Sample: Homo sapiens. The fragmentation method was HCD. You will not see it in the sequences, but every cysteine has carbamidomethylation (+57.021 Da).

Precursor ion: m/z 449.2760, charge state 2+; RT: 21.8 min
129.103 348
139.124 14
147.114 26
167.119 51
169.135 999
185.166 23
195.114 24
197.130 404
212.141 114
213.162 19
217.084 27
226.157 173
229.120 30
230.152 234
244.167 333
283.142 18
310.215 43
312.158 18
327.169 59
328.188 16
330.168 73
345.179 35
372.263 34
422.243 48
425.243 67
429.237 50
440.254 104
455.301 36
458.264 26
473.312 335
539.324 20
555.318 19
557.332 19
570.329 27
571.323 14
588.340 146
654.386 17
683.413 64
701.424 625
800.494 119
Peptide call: PVLDTKPK
Reliability: almost certain, 99%
Lower-ranked matches: none found
Mods: none; Calculated mass: 896.5331 Da; Precursor mass error: +4.8 ppm; Protein's organism: Homo sapiens; Stretches of unproven order: none
Peak assignments: a2 at 169.135, y6 at 701.424, b2 at 197.130, y1-H2O at 129.103, y4 at 473.312, y2 at 244.167, internal TK at 230.152, y2-H2O at 226.157, y5 at 588.340, y7 at 800.494, internal TK-H2O at 212.141, internal LDT at 330.168, b4 at 425.243, y6-H2O at 683.413, internal DTK-H2O at 327.169, internal VLDT at 429.237, b3 at 310.215, y4-H2O at 455.301, internal DTK at 345.179, y3 at 372.263, internal LD at 229.120, y5-H2O at 570.329, internal DT at 217.084, y1 at 147.114, internal LDTK at 458.264, internal VL-CO at 185.166, internal VL at 213.162, internal LDT-H2O at 312.158, b6 at 654.386, internal VLD at 328.188